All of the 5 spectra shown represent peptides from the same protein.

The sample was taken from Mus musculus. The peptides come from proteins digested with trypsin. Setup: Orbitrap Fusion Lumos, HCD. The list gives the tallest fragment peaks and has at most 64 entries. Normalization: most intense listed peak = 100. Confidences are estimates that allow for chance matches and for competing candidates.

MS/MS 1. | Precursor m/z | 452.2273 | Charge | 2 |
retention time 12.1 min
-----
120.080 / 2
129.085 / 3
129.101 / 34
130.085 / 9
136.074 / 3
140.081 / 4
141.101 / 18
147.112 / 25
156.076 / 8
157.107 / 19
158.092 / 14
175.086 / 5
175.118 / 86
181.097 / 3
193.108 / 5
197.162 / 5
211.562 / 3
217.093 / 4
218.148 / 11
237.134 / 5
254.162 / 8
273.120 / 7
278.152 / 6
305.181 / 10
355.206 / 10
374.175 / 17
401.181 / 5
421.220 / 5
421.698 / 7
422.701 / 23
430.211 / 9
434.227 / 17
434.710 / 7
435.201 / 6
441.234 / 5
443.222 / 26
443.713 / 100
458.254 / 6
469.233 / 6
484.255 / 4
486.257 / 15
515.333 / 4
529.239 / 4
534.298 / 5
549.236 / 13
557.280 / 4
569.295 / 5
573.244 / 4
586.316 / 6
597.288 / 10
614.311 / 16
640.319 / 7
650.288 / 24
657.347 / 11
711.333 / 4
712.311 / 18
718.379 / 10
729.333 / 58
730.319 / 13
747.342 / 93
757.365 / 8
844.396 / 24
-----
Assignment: RPTMQDR
Confidence in the match: confident, 99%
Peak annotations: {"y1-H2O": 157.107, "y1-NH3": 158.092, "y1": 175.118, "b2-NH3": 237.134, "b2": 254.162, "y2-NH3": 273.120, "b3": 355.206, "y6++": 374.175, "y3-NH3": 401.181, "precursor-H2O++": 443.222, "precursor-NH3++": 443.713, "a4": 458.254, "b4": 486.257, "y4": 549.236, "b5-NH3": 597.288, "b5": 614.311, "y5": 650.288, "b6-H2O": 711.333, "b6-NH3": 712.311, "b6": 729.333, "y6-NH3": 730.319, "y6": 747.342}

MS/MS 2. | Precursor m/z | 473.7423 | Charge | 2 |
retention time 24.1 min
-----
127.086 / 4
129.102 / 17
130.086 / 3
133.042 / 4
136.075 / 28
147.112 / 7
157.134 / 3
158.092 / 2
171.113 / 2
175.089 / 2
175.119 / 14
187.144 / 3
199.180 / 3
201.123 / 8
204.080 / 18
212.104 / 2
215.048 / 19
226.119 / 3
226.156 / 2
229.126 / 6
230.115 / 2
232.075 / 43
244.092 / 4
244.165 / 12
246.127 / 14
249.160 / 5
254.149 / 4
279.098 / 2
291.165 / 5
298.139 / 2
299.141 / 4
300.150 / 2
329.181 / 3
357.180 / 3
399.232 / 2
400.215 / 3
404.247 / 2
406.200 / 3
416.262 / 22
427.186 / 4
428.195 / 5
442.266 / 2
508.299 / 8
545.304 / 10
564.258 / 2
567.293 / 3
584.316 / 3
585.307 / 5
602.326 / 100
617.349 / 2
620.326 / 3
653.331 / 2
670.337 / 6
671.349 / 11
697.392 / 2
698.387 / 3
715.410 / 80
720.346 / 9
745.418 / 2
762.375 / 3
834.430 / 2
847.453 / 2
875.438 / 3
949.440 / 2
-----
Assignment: AC(cam)IGEGLAR
Confidence in the match: confident, 99%
Peak annotations: {"Imm-C(cam)": 133.042, "y1-NH3": 158.092, "int. IG": 171.113, "y1": 175.119, "a2": 204.080, "b2": 232.075, "int. GEG": 244.092, "int. IGEG": 357.180, "y4-NH3": 399.232, "y4": 416.262, "y5": 545.304, "y6-H2O": 584.316, "y6": 602.326, "y7-NH3": 698.387, "y7": 715.410, "y8": 875.438}

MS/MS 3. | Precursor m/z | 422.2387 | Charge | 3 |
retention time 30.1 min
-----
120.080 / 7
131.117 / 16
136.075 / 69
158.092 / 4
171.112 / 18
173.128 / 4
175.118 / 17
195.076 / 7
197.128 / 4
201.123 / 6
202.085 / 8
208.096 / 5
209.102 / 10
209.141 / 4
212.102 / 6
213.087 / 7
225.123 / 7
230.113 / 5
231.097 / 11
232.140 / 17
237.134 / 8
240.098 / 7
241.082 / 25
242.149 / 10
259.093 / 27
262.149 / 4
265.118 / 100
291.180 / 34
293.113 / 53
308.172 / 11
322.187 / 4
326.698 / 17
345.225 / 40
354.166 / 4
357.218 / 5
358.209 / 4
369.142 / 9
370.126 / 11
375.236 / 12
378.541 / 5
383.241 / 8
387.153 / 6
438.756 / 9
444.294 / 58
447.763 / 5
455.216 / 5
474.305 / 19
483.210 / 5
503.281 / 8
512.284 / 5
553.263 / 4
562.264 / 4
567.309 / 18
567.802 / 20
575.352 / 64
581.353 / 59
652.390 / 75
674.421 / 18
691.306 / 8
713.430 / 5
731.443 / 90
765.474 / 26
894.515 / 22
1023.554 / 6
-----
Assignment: IQEEIAHVIGR
Confidence in the match: confident, 99%
Peak annotations: {"y1-NH3": 158.092, "int. IG": 171.112, "y1": 175.118, "int. AH": 209.102, "int. HV-CO": 209.141, "b2-NH3": 225.123, "int. EE-CO": 231.097, "y2": 232.140, "int. HV": 237.134, "int. EE-H2O": 241.082, "b2": 242.149, "int. EE": 259.093, "y5++": 291.180, "int. AHV": 308.172, "int. IAH": 322.187, "y6++": 326.698, "y3": 345.225, "b3-NH3": 354.166, "int. QEE-H2O": 369.142, "y7++": 383.241, "int. QEE": 387.153, "y8-H2O++": 438.756, "y4": 444.294, "y8++": 447.763, "b4-NH3": 483.210, "y9-H2O++": 503.281, "y9++": 512.284, "y10-H2O++": 567.309, "y10-NH3++": 567.802, "y5": 581.353, "y6": 652.390, "y7": 765.474, "y8": 894.515, "y9": 1023.554}

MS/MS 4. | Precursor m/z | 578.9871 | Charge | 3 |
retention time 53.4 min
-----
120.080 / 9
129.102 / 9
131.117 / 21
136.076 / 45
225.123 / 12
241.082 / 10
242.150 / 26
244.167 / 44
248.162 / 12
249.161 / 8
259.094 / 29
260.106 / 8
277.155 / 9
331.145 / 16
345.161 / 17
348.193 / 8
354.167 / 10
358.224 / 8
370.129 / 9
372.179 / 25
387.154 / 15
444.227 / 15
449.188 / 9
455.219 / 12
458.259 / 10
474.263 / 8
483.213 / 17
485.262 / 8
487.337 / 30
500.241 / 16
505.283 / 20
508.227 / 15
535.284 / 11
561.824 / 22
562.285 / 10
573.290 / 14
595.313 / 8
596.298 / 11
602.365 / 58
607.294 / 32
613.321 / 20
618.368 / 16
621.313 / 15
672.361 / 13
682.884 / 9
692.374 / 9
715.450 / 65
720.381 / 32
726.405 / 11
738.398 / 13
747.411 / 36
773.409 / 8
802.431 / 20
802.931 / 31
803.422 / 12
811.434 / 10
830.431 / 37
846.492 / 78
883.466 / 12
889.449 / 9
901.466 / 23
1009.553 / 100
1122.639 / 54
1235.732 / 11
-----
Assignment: IQEEILYMLDALRK
Confidence in the match: confident, 99%
Peak annotations: {"y1-H2O": 129.102, "Imm-Y": 136.076, "b2-NH3": 225.123, "int. EE-H2O": 241.082, "b2": 242.150, "int. LY-CO": 249.161, "int. EE": 259.094, "int. LY": 277.155, "b3-NH3": 354.167, "y6++": 358.224, "int. EEI": 372.179, "int. QEE": 387.154, "b4-NH3": 483.213, "int. EEIL": 485.262, "y4": 487.337, "b4": 500.241, "y8++": 505.283, "y9++": 561.824, "b5-H2O": 595.313, "b5-NH3": 596.298, "y5": 602.365, "b5": 613.321, "y10++": 618.368, "y11++": 682.884, "y6": 715.450, "b6": 726.405, "y12-H2O++": 738.398, "y12++": 747.411, "y13-H2O++": 802.431, "y13-NH3++": 802.931, "y13++": 811.434, "y7": 846.492, "y8": 1009.553, "y9": 1122.639, "y10": 1235.732}

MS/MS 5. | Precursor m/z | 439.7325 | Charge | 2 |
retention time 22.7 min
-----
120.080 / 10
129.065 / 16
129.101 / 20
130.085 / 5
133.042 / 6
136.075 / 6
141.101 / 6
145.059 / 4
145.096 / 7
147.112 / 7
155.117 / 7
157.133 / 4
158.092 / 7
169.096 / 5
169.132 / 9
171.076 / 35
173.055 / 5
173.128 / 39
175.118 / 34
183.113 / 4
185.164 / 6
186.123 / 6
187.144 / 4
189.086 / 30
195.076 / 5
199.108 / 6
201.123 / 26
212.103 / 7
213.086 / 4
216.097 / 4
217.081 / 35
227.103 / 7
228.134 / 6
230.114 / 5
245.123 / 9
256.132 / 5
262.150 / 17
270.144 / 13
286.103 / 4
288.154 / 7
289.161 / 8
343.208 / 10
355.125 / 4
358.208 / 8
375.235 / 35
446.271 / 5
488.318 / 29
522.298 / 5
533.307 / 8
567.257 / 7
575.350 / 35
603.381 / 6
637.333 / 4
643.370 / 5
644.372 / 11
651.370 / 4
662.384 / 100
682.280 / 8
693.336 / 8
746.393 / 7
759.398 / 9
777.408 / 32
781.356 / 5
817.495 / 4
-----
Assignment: TDSSLLSR
Confidence in the match: confident, 99%
Peak annotations: {"y1-NH3": 158.092, "int. SL-CO": 173.128, "y1": 175.118, "int. SL-H2O": 183.113, "a2": 189.086, "int. SL": 201.123, "b2": 217.081, "y2-NH3": 245.123, "y2": 262.150, "int. SSL-H2O": 270.144, "b3-H2O": 286.103, "int. SSL": 288.154, "y3-NH3": 358.208, "y3": 375.235, "y4": 488.318, "y5": 575.350, "y6-H2O": 644.372, "y6": 662.384, "y7-H2O": 759.398, "y7": 777.408}

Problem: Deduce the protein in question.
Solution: Cytochrome P450 2C70 (Cyp2c70, Q91W64).

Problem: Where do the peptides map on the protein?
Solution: TDSSLLSR (98-105), IQEEILYMLDALRK (145-158), IQEEIAHVIGR (322-332), RPTMQDR (335-341), ACIGEGLAR (433-441).

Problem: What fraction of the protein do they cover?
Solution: The protein has 489 residues and they cover 49 of them (10%).